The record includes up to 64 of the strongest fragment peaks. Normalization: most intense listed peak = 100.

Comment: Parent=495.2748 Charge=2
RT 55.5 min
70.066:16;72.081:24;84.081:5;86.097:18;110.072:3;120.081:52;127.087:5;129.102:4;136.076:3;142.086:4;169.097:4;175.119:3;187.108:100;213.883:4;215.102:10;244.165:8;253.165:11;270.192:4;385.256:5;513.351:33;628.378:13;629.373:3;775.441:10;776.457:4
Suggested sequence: DVFDLRPK - 99%
Chemical formula: C45H72N12O13; Mass error: +0.9 ppm; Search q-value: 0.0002; Source protein: S-adenosylmethionine synthase (metK, A0A147F1W6); Measured neutral mass: 988.535 Da
Annotated peaks: immonium P at 70.07 | immonium V at 72.08 | immonium K-NH3 at 84.08 | immonium L/I at 86.10 | immonium F at 120.08 | y1-H2O at 129.10 | a2 at 187.11 | b2 at 215.10 | y2 at 244.17 | internal-LR at 270.19 | y4 at 513.35 | y5 at 628.38 | y6 at 775.44

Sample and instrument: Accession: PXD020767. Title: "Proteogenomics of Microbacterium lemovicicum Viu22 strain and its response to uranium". The sample is from Microbacterium sp. LEw-1055. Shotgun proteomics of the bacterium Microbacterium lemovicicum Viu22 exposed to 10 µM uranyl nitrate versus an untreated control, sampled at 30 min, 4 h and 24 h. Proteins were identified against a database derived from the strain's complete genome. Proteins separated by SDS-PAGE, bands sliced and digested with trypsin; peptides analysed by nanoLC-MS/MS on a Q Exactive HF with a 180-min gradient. The sample: strain: Viu22. The protease used was trypsin. Instrument for these spectra: Q Exactive HF.